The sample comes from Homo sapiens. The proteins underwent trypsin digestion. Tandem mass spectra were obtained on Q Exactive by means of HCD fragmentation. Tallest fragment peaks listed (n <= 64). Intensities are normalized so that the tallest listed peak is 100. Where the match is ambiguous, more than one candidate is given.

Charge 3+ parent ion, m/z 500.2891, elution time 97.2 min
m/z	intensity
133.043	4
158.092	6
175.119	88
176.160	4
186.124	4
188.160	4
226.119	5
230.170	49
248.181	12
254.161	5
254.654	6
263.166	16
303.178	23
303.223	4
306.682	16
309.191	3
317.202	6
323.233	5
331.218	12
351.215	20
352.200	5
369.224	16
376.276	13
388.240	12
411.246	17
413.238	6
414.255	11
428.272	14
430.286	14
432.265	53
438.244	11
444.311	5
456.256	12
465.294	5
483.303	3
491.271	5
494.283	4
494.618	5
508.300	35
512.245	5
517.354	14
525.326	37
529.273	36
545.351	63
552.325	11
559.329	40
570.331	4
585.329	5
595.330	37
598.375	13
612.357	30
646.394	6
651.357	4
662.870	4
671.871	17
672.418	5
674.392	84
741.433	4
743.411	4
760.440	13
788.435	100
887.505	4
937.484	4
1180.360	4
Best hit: (+229.16)-TTLENVSPPRR (0.99)
Monoisotopic mass: 1497.8466 Da; Intensity explained: 71%; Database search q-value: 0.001; From protein: Fibronectin (FN1, P02751); Taxon: Homo sapiens; Observed mass: 1497.845 Da; Cleavage: one end was not made by the enzyme
Annotated peaks: 788.435: b5; 175.119: y1; 674.392: b4; 545.351: b3; 432.265: b2; 230.170: tag ion; 525.326: y4; 595.330: y5-NH3; 508.300: y4-NH3; 612.357: y5; 351.215: internal PPR; 411.246: y3-NH3; 306.682: y5++; 263.166: y4++; 517.354: a3; 428.272: y3; 760.440: a5; 331.218: b1; 438.244: internal SPPR; 414.255: b2-H2O; 254.654: y4-NH3++; 158.092: y1-NH3; 413.238: y7++; 646.394: a4; 254.161: internal PR; 494.618: p-NH3+++; 303.223: a1; 662.870: b10++; 937.484: y8-NH3; 887.505: b6; 494.283: p-H2O+++